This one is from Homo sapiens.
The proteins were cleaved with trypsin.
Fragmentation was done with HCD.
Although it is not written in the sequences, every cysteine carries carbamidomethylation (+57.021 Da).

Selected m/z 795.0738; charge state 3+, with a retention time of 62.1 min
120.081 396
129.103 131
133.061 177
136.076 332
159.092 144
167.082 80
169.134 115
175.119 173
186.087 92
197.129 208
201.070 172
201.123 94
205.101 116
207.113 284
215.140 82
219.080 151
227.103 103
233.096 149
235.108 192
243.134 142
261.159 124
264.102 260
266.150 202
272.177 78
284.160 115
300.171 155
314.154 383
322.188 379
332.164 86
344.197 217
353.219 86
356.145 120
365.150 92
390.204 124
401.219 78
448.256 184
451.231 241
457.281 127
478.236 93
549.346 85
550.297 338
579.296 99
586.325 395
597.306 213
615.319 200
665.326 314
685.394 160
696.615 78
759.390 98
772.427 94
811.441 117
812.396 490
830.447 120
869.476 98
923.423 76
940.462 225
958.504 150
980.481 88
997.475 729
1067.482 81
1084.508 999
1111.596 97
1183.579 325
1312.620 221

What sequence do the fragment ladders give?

Precursor (3+) at m/z 795.0738: neutral mass 2382.200 Da.

y ions, from the C-terminus, starting at water plus a proton (19.018):
y1 175.119: +156.101 = R
y2 322.188: +147.069 = F
y3 451.231: +129.043 = E
y4 550.297: +99.066 = V
y5 665.326: +115.029 = D
y6 812.396: +147.070 = F
y7 940.462: +128.066 = Q
y8 997.475: +57.013 = G
y9 1084.508: +87.033 = S
y10 1183.579: +99.071 = V
y11 1312.620: +129.041 = E
From the last y ion up to MH+: 1070.59 = a stretch that the mass alone does not identify

Start at 1.007 (a proton) and follow the b series from the N-terminus:
b2 219.080: +218.073 = a mass that would fit A + M(+15.99), or M + S
b3 332.164: +113.084 = L/I
b(n) 615.319: +283.155 = a stretch that the mass alone does not identify
b(n) 811.441: +196.122 = a mass that would fit P + V
b(n) 958.504: +147.063 = F

Between the cleavages of b 958.504 and y 1312.620, by the precursor mass: 113.09 = L/I

From these steps alone: [218.073 Da]L[283.155 Da][196.122 Da]FLEVSGQFDVEFR. Mass does not tell L from I, so L stands for either.

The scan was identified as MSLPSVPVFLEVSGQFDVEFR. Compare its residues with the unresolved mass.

- MS: calculated 218.073, observed 218.073
- PSV: calculated 283.153, observed 283.155
- PV: calculated 196.121, observed 196.122
Total: 2382.193 Da calculated, 2382.200 Da from the precursor.

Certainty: very high
Ion assignments: 1084.508 = y9 | 997.475 = y8 | 812.396 = y6 | 120.081 = imm(F) | 586.325 = internal-PVFLE | 314.154 = b3-H2O | 322.188 = y2 | 550.297 = y4 | 1183.579 = y10 | 665.326 = y5 | 451.231 = y3 | 940.462 = y7 | 1312.620 = y11 | 344.197 = internal-PVF | 597.306 = b6-H2O | 197.129 = internal-VP | 266.150 = internal-PSV-H2O | 615.319 = b6 | 175.119 = y1 | 201.070 = b2-H2O | 685.394 = internal-PVFLEV | 219.080 = b2 | 958.504 = b9 | 243.134 = internal-LE | 457.281 = internal-PVFL | 390.204 = internal-FLE | 261.159 = internal-FL | 811.441 = b8 | 169.134 = internal-VP-CO | 284.160 = internal-PSV | 201.123 = internal-SL | 186.087 = internal-GQ | 332.164 = b3 | 215.140 = internal-LE-CO | 1067.482 = y9-NH3 | 923.423 = y7-NH3